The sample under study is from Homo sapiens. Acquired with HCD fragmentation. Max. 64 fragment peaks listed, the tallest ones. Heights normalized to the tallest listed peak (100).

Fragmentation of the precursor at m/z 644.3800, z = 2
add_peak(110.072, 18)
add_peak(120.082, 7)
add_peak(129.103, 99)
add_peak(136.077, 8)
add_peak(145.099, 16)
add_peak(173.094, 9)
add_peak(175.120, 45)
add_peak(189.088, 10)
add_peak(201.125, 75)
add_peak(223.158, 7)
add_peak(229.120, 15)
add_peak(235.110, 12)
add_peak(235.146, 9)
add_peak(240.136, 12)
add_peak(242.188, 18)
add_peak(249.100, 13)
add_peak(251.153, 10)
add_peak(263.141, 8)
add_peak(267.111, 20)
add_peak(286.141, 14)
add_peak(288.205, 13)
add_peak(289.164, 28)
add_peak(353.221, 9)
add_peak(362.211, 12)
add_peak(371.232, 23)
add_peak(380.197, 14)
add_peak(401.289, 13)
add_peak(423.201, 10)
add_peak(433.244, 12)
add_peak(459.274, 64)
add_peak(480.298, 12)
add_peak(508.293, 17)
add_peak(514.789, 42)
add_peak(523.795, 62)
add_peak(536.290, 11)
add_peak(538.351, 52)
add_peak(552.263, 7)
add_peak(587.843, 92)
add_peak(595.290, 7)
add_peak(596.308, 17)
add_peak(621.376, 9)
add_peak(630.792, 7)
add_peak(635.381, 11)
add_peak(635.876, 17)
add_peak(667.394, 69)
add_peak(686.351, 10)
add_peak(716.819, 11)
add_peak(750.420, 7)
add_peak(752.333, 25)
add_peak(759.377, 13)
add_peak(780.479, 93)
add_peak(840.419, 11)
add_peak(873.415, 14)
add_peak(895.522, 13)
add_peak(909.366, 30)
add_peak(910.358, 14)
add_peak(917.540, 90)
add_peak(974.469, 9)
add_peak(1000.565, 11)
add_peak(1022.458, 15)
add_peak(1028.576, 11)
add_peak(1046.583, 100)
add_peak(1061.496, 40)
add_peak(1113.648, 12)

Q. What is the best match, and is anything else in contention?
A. IKEHLEHLLR
Confidence: very likely
Alternative assignments: -

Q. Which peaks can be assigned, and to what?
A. 175.120 (y1), 288.205 (y2), 401.289 (y3), 538.351 (y4), 667.394 (y5), 780.479 (y6), 917.540 (y7), 459.274 (y7^2+), 1046.583 (y8), 523.795 (y8^2+), 587.843 (y9^2+), 242.188 (b2), 371.232 (b3), 508.293 (b4), 621.376 (b5), 750.420 (b6), 1000.565 (b8), 1113.648 (b9), 1028.576 (y8-H2O), 514.789 (y8-H2O^2+), 353.221 (b3-H2O), 480.298 (a4), 635.381 (parent-H2O^2+), 635.876 (parent-NH3^2+), 223.158 (int(HL-CO)), 249.100 (int(EH-H2O)), 251.153 (int(HL)), 267.111 (int(EH)), 380.197 (int(EHL)), 110.072 (Imm-H)

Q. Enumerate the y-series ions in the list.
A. y1, y2, y3, y4, y5, y6, y7, y8 and y9.

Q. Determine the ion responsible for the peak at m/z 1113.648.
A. That peak, m/z 1113.648, is b9: the first 9 residues (IKEHLEHLL), charge 1+.